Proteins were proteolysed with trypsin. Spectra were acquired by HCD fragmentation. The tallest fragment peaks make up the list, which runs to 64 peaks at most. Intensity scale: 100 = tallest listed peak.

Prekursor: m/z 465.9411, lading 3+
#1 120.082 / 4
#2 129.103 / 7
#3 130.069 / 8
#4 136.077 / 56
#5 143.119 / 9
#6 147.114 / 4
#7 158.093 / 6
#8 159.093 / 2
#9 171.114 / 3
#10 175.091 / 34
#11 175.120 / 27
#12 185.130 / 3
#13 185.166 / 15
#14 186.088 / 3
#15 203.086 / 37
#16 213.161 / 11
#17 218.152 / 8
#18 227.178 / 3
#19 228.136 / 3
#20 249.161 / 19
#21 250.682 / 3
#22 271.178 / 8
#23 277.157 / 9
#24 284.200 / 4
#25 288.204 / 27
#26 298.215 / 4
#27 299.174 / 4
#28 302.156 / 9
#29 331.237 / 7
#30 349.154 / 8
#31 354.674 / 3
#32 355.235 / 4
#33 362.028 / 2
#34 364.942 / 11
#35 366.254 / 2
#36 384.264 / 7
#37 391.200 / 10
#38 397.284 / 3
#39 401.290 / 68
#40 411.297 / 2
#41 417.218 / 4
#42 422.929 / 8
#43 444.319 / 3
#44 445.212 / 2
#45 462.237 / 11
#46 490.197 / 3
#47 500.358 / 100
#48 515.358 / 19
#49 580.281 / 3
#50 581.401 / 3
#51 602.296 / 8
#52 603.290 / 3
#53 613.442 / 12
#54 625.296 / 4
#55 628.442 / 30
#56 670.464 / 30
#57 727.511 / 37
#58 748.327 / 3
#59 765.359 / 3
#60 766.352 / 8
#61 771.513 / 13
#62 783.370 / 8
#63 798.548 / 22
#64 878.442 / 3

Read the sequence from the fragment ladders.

The precursor ion (m/z 465.9411, charge 3+) has a neutral mass of 1394.801 Da.

In the y series, reading runs from the C-terminus and begins at water plus a proton (19.018):
y1 175.120: +156.102 = R
y2 288.204: +113.084 = L/I
y3 401.290: +113.086 = L/I
y4 500.358: +99.068 = V
y5 613.442: +113.084 = L/I
y6 670.464: +57.022 = G
y7 771.513: +101.049 = T
Last y ion to MH+: 624.30 = a gap (residues unknown)

With a proton (1.007) as the starting point, the b ladder from the N-terminus reads:
b2 277.157: +276.150 = a mass that would fit L/I + Y
b3 391.200: +114.043 = N
b4 462.237: +71.037 = A
b5 625.296: +163.059 = Y
b7 783.370: +158.074 = a mass that would fit A + S, or G + T

These steps get as far as {276.150}NAYTGLVLLR, leaving the gaps open. L is written for L/I.

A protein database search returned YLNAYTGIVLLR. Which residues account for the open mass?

- YL: calculated 276.147, observed 276.150
Its calculated mass is 1394.792 Da, and the precursor gives 1394.801.

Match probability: 99%
Identified fragments: 175.120 (y1); 288.204 (y2); 401.290 (y3); 500.358 (y4); 250.682 (y4++); 613.442 (y5); 670.464 (y6); 771.513 (y7); 277.157 (b2); 391.200 (b3); 462.237 (b4); 625.296 (b5); 783.370 (b7); 158.093 (y1-NH3); 271.178 (y2-NH3); 384.264 (y3-NH3); 445.212 (b4-NH3); 765.359 (b7-H2O); 878.442 (b8-H2O); 249.161 (a2); 143.119 (int GI-CO); 171.114 (int GI); 185.166 (int IV-CO); 186.088 (int NA); 213.161 (int IV); 227.178 (int LL); 228.136 (int LN); 299.174 (int LNA); 349.154 (int NAY); 136.077 (imm. Y)